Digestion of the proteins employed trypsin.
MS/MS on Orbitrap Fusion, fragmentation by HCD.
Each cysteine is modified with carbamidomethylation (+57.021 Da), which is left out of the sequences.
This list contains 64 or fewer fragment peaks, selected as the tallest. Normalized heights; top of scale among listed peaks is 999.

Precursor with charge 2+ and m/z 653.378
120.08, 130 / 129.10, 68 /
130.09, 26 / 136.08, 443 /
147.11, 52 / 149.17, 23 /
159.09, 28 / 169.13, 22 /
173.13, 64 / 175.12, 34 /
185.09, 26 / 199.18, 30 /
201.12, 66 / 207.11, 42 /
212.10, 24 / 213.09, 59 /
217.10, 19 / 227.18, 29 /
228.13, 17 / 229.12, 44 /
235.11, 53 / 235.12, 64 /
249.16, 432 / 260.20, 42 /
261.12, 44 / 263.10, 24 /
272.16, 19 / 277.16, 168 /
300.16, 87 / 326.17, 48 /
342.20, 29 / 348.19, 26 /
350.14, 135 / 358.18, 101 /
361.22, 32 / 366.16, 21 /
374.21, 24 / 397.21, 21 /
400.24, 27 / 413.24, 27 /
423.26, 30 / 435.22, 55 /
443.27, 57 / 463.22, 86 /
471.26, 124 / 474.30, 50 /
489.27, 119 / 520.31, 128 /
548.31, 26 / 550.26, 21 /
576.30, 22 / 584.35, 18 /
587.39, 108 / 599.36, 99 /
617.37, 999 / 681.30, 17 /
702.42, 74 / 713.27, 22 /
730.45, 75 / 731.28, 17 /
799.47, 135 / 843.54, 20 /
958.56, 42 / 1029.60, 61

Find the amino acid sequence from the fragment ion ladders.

Precursor (2+) at m/z 653.378: neutral mass 1304.741 Da.

Take water plus a proton (19.018) as the start and read the y series from the C-terminus:
y1 147.11: +128.09 = K
y2 260.20: +113.09 = L/I
y3 423.26: +163.06 = Y
y4 520.31: +97.05 = P
y5 617.37: +97.06 = P
y6 730.45: +113.08 = L/I
y7 843.54: +113.09 = L/I
y8 958.56: +115.02 = D
y9 1029.60: +71.04 = A
Subtracting the last y ion from MH+: 276.15 = a mass that would fit L/I + Y

b series (read from the N-terminus; start 1.007, a proton):
b2 277.16: +276.15 = a mass that would fit L/I + Y
b3 348.19: +71.03 = A
b4 463.22: +115.03 = D
b5 576.30: +113.08 = L/I

That gives [276.15 Da]ADLLPPYLK; these steps do not settle the rest. L is written for L/I.

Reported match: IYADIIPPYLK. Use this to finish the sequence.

276.15 = IY (calculated 276.147)
The whole peptide comes to 1304.738 Da, against 1304.741 measured.

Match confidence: 0.99
Peak identities: y1 at 147.11, y2 at 260.20, y3 at 423.26, y4 at 520.31, y5 at 617.37, y6 at 730.45, y7 at 843.54, y8 at 958.56, y9 at 1029.60, b2 at 277.16, b3 at 348.19, b4 at 463.22, b5 at 576.30, y1-H2O at 129.10, y1-NH3 at 130.09, a2 at 249.16, a4 at 435.22, a5 at 548.31, int(II-CO) at 199.18, int(DI-CO) at 201.12, int(YA-CO) at 207.11, int(II) at 227.18, int(DI) at 229.12, int(YA) at 235.11, int(PY) at 261.12, int(ADI) at 300.16, int(DII) at 342.20, int(YAD) at 350.14, int(PPY) at 358.18, int(PYL) at 374.21, int(ADII) at 413.24, int(IPPY) at 471.26, Imm-Y at 136.08